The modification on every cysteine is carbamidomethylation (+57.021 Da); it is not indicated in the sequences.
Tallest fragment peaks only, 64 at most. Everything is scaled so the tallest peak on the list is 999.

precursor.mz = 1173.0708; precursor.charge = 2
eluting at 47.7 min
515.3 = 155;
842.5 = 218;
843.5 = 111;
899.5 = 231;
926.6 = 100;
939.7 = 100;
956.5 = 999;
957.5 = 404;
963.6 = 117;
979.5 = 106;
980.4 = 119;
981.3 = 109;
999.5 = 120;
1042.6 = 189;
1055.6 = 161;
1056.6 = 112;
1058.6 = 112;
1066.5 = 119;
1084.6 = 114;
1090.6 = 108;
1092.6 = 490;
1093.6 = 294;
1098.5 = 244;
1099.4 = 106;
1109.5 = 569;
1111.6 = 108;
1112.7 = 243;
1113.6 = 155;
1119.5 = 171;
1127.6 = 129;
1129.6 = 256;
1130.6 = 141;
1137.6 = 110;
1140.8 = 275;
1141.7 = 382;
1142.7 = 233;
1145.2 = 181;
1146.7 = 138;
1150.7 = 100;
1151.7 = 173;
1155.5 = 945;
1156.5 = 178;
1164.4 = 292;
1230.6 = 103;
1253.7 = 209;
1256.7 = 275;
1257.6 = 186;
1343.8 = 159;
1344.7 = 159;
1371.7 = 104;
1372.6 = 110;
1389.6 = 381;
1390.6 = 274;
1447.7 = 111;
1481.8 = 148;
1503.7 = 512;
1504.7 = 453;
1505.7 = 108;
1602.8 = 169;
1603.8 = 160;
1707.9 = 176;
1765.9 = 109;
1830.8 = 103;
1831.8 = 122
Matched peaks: y5 at 515.3; y8 at 842.5; y8 isotope at 843.5; y9 at 899.5; y10 at 956.5; y10 isotope at 957.5; y11 at 1055.6; y11 isotope at 1056.6; y12 at 1112.7; y12 isotope at 1113.6; y13-H2O at 1151.7; y14 at 1256.7; y14 isotope at 1257.6; y15 at 1343.8; y15 isotope at 1344.7; b13 at 1389.6; b13 isotope at 1390.6; b15 at 1503.7; b15 isotope at 1504.7; b18 at 1830.8; b18 isotope at 1831.8
Best candidate: YLEYVSCSSSGGVGGDVLSLAPK
Confidence: 0.90
Also possible: -
Mods: only the fixed ones
Elemental formula: C102H161N25O36S
Mass error: +0.6 ppm
Matched intensity: 40%
Observed mass: 2344.127 Da
Stretches of unproven order: Y1-S8, S10-G11, D16-L18, S19-K23

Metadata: Sample conditions: run type: standard; material: synthetic tryptic peptide pool. Note that the data were acquired on Orbitrap Fusion ETD with CID fragmentation. Fragment tolerance: 0.5 m/z. The sample consists of synthetic peptides.